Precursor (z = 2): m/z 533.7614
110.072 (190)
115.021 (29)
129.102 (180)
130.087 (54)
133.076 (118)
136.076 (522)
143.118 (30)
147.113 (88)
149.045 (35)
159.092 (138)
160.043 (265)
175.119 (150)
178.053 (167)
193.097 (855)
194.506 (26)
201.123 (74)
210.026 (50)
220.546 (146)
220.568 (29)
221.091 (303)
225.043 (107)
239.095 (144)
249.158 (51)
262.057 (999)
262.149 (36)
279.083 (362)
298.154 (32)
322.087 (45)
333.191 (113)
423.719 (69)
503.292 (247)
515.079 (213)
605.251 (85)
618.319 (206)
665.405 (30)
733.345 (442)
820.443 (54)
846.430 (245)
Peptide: GYLDDAREK
Posterior probability: 0.99
Other contenders: -
Calculated monoisotopic mass: 1065.5091 Da | Error: -0.8 ppm | Backbone bonds with an ion: 5 of 8 | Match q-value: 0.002 | Order taken from the database: G1-Y2, A6-E8
Peak assignments: a2 193.097, immonium Y 136.076, y6 733.345, b2 221.091, y4 503.292, y7 846.430, y5 618.319, y1-H2O 129.102, y1 147.113, y7(2+) 423.719, y1-NH3 130.087

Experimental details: The sample was digested using trypsin. Spectra were acquired on Orbitrap Fusion. Fragment peaks have been charge-reduced to 1+ wherever their charge could be determined.